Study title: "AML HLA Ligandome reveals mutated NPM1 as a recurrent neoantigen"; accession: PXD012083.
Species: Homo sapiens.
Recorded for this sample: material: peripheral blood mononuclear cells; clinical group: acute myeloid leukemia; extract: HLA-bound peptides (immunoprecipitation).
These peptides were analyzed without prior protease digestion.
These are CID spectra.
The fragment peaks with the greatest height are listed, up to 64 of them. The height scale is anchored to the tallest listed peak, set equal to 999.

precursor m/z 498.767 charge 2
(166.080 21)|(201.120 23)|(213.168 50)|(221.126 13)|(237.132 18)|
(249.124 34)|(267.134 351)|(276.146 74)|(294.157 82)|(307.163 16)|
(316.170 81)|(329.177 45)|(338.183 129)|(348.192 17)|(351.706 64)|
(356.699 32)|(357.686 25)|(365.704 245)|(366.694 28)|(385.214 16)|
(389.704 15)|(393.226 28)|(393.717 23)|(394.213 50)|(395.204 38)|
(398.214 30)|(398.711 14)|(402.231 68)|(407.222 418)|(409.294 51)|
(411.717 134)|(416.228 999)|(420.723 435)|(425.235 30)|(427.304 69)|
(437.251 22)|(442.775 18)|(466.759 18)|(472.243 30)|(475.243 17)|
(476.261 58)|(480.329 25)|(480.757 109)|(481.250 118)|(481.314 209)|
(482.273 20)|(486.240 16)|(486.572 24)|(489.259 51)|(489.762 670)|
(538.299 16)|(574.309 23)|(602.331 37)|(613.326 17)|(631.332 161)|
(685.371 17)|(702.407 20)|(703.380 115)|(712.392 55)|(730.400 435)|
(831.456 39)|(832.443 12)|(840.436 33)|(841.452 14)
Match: GVHTVHVTF (confidence 0.99)
Modified residues: none | Elemental formula: C46H69N13O12 | Monoisotopic mass: 995.5189 Da | Matched intensity: 78% | Bond coverage: 6 of 8 | Order not shown by the fragments: G1-V2, V5-H6
Ion assignments: y2+ = 267.134, y5+ = 602.331, y6+ = 703.380, y7+ = 840.436, y7++ = 420.723, b3+ = 294.157, b4+ = 395.204, b6+ = 631.332, b6++ = 316.170, b7+ = 730.400, b7++ = 365.704, b8+ = 831.456, b8++ = 416.228, y2-H2O+ = 249.124, y3-H2O+ = 348.192, y6-H2O+ = 685.371, y7-H2O++ = 411.717, b3-H2O+ = 276.146, b5-H2O+ = 476.261, b6-H2O+ = 613.326, b6-H2O++ = 307.163, b7-H2O+ = 712.392, b7-H2O++ = 356.699, b8-H2O++ = 407.222, a7+ = 702.407, precursor-H2O++ = 489.762, int VHT = 338.183, int VHTV = 437.251, int HTVH = 475.243